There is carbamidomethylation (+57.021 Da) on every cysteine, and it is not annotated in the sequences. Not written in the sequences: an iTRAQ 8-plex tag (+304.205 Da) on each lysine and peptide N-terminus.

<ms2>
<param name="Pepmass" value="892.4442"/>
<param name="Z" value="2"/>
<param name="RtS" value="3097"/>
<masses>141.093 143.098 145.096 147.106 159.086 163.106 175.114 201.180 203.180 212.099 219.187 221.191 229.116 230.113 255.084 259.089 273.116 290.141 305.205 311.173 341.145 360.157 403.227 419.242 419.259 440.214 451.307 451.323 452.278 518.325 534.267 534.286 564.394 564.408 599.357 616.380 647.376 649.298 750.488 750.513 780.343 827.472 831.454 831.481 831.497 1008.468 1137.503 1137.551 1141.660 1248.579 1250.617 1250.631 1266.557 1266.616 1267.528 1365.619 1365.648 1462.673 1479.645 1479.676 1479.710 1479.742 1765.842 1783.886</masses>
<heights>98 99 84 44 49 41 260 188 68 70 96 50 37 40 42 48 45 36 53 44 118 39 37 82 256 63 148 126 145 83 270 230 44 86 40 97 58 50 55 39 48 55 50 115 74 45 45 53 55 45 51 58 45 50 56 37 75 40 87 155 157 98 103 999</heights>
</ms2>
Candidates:
- NVEEDIMDMIDR 99%
Mods: only the fixed ones | Monoisotopic mass: 1782.8435 Da | Precursor error: +17.0 ppm | Matched intensity: 18% | Measured neutral mass: 1782.874 Da | Residues whose order the peaks leave open: D5-I6, D11-R12
Fragment annotation: 290.141 y2, 403.227 y3, 534.267 y4, 649.298 y5, 780.343 y6, 1008.468 y8, 1137.503 y9, 1266.557 y10, 1365.619 y11, 419.259 b1, 518.325 b2, 647.376 b3, 1250.617 b8, 273.116 y2-NH3

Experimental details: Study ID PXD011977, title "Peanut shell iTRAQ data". The biological material was derived from Arachis hypogaea. Experimental condition: run type: fraction series; material: shell; extract: high-pH reversed-phase peptide fraction; itraq channels: mixed treatment conditions. Digestion of the proteins employed trypsin. The instrument in this experiment was TripleTOF 5600.